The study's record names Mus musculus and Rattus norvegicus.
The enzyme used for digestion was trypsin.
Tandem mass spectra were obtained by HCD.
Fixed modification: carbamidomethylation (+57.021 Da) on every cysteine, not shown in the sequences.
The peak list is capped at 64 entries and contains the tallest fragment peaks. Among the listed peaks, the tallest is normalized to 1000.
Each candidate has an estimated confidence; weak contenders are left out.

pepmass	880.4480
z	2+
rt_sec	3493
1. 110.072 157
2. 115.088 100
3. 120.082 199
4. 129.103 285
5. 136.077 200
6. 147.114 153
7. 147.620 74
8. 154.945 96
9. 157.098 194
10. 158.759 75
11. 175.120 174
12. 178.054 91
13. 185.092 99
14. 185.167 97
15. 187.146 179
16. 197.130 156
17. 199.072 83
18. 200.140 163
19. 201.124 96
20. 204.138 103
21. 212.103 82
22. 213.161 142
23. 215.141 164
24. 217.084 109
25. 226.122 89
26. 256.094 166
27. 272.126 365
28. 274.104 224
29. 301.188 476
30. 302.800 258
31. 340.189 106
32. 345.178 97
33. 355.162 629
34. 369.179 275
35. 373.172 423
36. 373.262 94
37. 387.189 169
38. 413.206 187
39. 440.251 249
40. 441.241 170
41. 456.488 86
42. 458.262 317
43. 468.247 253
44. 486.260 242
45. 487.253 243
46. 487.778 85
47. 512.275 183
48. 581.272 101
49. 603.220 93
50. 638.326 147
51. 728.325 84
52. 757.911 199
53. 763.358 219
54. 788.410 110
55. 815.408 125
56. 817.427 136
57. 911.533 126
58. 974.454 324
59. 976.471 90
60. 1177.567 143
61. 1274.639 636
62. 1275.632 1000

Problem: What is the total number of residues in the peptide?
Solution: Residues: 17.

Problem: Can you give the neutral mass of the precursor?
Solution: 1758.881 Da, i.e. (m/z − 1.00728) × 2.

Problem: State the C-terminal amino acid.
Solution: Lysine (K).

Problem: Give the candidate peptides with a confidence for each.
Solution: VGDTIPSVEVFEGEPGK (high)

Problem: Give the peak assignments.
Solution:
ion	m/z
y1 +K	147.114
y2 +G	204.138
y3 +P	301.188
y5 +GE	487.253
y7 +FE	763.358
y11	1177.567
y12 +P	1274.639
b2 +VG	157.098
b3 +D	272.126
b4 +T	373.172
b5 +I	486.260
y4-NH3	413.206
y9-NH3	974.454
b4-H2O	355.162
b5-H2O	468.247
a2	129.103
a4	345.178
a5	458.262
int. PS	185.092
int. TI-CO	187.146
int. TI-H2O	197.130
int. DT-H2O	199.072
int. TI	215.141
int. DT	217.084
int. GDT-H2O	256.094
int. GDT	274.104
int. GDTI	387.189
int. PSVEV	512.275
Imm-F	120.082

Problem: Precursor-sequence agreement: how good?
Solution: +7.9 ppm, based on a calculated m/z of 880.4411.

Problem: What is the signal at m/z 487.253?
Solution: Peak at m/z 487.253, assigned y5: the last 5 residues (GEPGK), charge 1+.

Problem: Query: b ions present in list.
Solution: b2, b3, b4 and b5.

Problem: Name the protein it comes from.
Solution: Peroxiredoxin-5, mitochondrial (Prdx5, Q9R063, Rattus norvegicus), residues 57 to 73.